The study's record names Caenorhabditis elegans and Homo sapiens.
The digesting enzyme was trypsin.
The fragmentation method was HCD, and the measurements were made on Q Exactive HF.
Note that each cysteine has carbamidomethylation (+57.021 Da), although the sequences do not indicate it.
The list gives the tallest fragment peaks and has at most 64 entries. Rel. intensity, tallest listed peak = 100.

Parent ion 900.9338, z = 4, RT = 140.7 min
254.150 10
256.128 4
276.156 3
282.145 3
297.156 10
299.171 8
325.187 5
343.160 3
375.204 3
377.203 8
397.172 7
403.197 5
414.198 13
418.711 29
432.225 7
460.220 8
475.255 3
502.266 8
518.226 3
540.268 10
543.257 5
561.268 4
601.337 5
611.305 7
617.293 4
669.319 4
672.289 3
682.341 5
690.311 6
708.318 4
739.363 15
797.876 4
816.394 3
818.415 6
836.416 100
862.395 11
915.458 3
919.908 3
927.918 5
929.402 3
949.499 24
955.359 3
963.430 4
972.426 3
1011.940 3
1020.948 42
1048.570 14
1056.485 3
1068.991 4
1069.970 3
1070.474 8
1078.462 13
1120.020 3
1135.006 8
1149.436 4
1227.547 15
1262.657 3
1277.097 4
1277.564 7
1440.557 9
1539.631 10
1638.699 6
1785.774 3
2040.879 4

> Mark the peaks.
mz,ion
276.156,y2 +EK
377.203,y3 +T
540.268,y4 +Y
611.305,y5 +A
682.341,y6 +A
739.363,y7 +G
836.416,y8 +P
418.711,y8²⁺
949.499,y9 +L
475.255,y9²⁺
1048.570,y10 +V
1262.657,y12 +DV
1120.020,y22²⁺
299.171,b3 +ANL
414.198,b4 +D
669.319,b7 +PSA
816.394,b8 +F
915.458,b9 +V
1068.991,b21²⁺
1227.547,b24²⁺ +MAD
282.145,b3-NH3
397.172,b4-NH3
256.128,internal PSA
297.156,internal PGAA
343.160,internal NLD
403.197,internal PSAF
460.220,internal PGAAY
502.266,internal PSAFV
561.268,internal PGAAYT
601.337,internal PSAFVV

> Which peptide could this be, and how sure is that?
ANLDPSAFVVYQGHHGDAGAEMADVVLPGAAYTEK (99%)

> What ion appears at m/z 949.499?
m/z 949.499: y9, the last 9 residues (LPGAAYTEK), charge 1+.